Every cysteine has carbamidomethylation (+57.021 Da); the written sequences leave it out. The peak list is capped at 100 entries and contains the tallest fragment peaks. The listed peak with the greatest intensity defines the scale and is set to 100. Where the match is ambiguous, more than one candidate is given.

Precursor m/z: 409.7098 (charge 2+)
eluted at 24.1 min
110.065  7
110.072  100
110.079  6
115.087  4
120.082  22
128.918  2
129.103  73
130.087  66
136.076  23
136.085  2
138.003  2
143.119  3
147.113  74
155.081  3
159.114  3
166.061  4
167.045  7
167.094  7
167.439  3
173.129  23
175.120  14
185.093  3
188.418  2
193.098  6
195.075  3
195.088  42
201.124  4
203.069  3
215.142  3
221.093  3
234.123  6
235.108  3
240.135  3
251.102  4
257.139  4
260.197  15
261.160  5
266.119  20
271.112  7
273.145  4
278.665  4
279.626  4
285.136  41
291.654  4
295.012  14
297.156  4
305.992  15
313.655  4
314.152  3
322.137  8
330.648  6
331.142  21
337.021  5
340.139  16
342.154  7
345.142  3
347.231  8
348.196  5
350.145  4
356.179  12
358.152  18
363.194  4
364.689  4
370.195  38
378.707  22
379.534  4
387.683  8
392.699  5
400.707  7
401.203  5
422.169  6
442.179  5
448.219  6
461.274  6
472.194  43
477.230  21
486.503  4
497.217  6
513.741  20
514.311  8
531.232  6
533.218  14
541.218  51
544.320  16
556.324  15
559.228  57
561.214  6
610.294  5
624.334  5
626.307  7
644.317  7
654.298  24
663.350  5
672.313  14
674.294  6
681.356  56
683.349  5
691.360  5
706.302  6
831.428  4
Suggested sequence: HGYNSLK
Probability correct: 0.99
Close rivals: none in contention
Modified residues: none; Formula: C36H55N11O11; Precursor error: -3.9 ppm; Species: Homo sapiens
Annotation:
y_1	147.113
y_2	260.197
y_3	347.231
y_4	461.274
y_5	624.334
y_6	681.356
b_2	195.088
b_3	358.152
b_4	472.194
b_5	559.228
b_6	672.313
y_1-H2O	129.103
y_1-NH3	130.087
y_6-H2O	663.350
b_3-H2O	340.139
b_5-H2O	541.218
b_5-H2O(2+)	271.112
b_6-H2O	654.298
a_2	167.094
a_5	531.232
a_6	644.317
p-H2O(2+)	400.707
p-NH3(2+)	401.203
int SL-CO	173.129
int GY-CO	193.098
int SL	201.124
int GY	221.093
int GYNS	422.169
immonium H	110.072
immonium Y	136.076

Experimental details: Sample organism: Homo sapiens. MS2 fragmentation method: HCD.